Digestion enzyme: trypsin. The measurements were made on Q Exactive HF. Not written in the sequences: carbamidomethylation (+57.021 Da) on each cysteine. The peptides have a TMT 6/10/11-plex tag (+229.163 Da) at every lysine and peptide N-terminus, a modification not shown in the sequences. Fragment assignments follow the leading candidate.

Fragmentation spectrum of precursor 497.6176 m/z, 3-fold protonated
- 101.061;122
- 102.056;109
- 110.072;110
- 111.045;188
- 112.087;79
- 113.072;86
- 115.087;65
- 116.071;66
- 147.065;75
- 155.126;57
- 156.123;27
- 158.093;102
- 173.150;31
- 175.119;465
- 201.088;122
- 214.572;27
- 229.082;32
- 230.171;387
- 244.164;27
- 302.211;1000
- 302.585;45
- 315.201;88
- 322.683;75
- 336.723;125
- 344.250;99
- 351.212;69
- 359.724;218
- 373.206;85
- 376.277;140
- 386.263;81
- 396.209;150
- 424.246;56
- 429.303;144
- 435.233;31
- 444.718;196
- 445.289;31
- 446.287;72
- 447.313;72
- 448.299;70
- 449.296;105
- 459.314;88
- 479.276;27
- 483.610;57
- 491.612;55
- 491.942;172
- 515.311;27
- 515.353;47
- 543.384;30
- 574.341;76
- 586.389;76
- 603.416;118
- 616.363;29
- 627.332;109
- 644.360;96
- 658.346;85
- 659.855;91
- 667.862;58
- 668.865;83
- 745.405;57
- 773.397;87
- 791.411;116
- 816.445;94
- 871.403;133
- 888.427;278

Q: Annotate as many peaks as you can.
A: 102.056 [Imm-E] | 112.087 [Imm-R-NH3] | 158.093 [y1-NH3] | 175.119 [y1] | 230.171 [whole tag] | 302.211 [y3 2+] | 322.683 [b3 2+] | 351.212 [y4-NH3 2+] | 359.724 [y4 2+] | 424.246 [y5 2+] | 429.303 [internal AK] | 444.718 [b5 2+] | 491.612 [p-H2O 3+] | 491.942 [p-NH3 3+] | 515.311 [b2] | 515.353 [y2-NH3] | 586.389 [y3-NH3] | 603.416 [y3] | 616.363 [a3] | 627.332 [b3-NH3] | 644.360 [b3] | 745.405 [a4] | 773.397 [b4] | 871.403 [b5-NH3] | 888.427 [b5]

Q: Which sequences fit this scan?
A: REEEDAKR - very high, 99%

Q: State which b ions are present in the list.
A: b2, b3, b4 and b5.

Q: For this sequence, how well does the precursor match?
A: Since the calculated m/z is 497.6158, the error works out to +3.7 ppm.